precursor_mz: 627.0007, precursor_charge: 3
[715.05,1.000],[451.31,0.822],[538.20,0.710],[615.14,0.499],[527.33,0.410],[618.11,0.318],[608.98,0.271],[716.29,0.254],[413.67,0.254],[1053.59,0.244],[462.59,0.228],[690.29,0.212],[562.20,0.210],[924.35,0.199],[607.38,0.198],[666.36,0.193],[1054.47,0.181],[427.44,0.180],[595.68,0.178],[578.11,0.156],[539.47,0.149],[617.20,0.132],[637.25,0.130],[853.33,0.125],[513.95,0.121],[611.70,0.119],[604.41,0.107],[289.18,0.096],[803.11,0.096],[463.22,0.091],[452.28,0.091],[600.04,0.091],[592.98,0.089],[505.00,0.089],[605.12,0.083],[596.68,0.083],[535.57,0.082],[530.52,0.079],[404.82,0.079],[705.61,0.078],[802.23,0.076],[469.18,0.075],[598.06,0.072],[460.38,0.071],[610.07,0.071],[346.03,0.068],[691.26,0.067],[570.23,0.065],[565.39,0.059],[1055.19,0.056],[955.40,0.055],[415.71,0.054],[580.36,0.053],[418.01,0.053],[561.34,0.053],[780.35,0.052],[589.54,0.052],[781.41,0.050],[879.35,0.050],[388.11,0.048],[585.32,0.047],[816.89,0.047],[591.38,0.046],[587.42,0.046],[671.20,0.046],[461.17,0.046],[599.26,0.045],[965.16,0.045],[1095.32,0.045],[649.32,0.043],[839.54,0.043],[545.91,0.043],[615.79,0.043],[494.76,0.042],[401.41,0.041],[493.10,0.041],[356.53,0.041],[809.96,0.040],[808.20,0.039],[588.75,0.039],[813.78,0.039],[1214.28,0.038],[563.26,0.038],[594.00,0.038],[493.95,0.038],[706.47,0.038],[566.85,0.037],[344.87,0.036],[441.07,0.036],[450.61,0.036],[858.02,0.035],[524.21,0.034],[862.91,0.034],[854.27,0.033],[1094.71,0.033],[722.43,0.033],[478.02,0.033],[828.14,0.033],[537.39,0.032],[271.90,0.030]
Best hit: (tmtpro)-SAVQYAEC(cam)QSK(tmtpro) (99%)
Explained intensity: 52% | Bond coverage: 9 of 10 | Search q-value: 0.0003 | From protein: Beta-mannosidase (Manba, Q8K2I4) | Neutral mass: 1877.980 Da
Fragment annotation: 413.67 y4++, 427.44 b5++, 451.31 y1, 452.28 y1 13C, 462.59 b6++, 463.22 b2, 513.95 y6++, 527.33 b7++, 538.20 y2, 562.20 b3, 563.26 b3 13C, 595.68 y7++, 607.38 b8++, 649.32 y3-NH3, 666.36 y3, 671.20 b9++, 690.29 b4, 691.26 b4 13C, 715.05 b10++, 853.33 b5, 854.27 b5 13C, 924.35 b6, 955.40 y5, 1053.59 b7, 1054.47 b7 13C

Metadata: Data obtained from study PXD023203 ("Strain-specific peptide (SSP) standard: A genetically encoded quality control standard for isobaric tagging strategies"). Sample organism: Mus musculus. Recorded for this sample: material: liver; mixed channels: liver from 8 mouse strains (129S1/SvImJ, A/J, C57BL/6J, CAST/EiJ, NOD/ShiLtJ, NZO/HlLtJ, PWK/PhJ, WSB/EiJ). Digestion: trypsin. How were the spectra acquired? On Orbitrap Eclipse, using CID. Fragment tolerance: 0.5 m/z.